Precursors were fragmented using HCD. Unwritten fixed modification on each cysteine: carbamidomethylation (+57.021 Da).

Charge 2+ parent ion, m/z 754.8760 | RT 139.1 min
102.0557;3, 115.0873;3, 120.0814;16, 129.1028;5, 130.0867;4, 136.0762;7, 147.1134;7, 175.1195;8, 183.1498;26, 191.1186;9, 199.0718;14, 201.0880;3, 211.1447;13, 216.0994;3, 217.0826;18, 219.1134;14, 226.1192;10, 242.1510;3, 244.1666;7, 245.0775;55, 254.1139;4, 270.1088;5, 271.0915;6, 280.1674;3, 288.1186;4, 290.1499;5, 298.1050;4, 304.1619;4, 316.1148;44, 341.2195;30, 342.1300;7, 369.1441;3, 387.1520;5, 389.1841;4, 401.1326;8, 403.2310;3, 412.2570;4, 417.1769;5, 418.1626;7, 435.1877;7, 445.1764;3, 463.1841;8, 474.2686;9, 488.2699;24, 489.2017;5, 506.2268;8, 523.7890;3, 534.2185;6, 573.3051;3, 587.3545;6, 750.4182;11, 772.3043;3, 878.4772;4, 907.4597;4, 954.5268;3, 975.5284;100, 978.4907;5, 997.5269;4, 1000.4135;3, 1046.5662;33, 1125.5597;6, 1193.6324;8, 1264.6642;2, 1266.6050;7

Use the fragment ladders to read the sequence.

The precursor at m/z 754.8760, charge 2+, has a neutral mass of 1507.737 Da.

y series | from C-terminus | start H2O + H+ (19.018):
y1 175.1195: +156.1017 = R
y2 304.1619: +129.0424 = E
y3 403.2310: +99.0691 = V
y4 474.2686: +71.0376 = A
y5 587.3545: +113.0859 = L/I
y6 750.4182: +163.0637 = Y
y7 878.4772: +128.0590 = Q
y8 975.5284: +97.0512 = P
y9 1046.5662: +71.0378 = A
y10 1193.6324: +147.0662 = F
y11 1264.6642: +71.0318 = A
From the final y ion to the full peptide (MH+): 244.08 = a mass that would fit D + E, or M(+15.99) + P

b ions read from the N-terminal end; the starting point is a proton (1.007):
b2 245.0775: +244.0702 = a mass that would fit D + E, or M(+15.99) + P
b3 316.1148: +71.0373 = A
b4 463.1841: +147.0693 = F
b5 534.2185: +71.0344 = A

Sequence with mass gaps: (244.0702 Da)AFAPQYLAVER. L is written for L/I.

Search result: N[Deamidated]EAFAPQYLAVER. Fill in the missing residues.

244.0702 Da is N[Deamidated]E, whose residues add up to 244.070.
The whole peptide comes to 1507.731 Da, against 1507.737 measured.

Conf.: confident
Assigned peaks: 975.5284: y8, 245.0775: b2, 316.1148: b3, 1046.5662: y9, 488.2699: y8 2+, 217.0826: a2, 120.0814: F immonium, 219.1134: internal-AF, 750.4182: y6, 226.1192: internal-PQ, 191.1186: internal-AF-CO, 474.2686: y4, 175.1195: y1, 1193.6324: y10, 463.1841: b4, 506.2268: a5, 136.0762: Y immonium, 435.1877: a4, 587.3545: y5, 534.2185: b5, 290.1499: internal-AFA, 298.1050: b3-H2O, 878.4772: y7, 288.1186: a3, 389.1841: internal-PQY, 304.1619: y2, 403.2310: y3, 102.0557: E immonium, 201.0880: internal-EA, 573.3051: internal-PQYLA, 523.7890: y9 2+, 445.1764: b4-H2O, 1264.6642: y11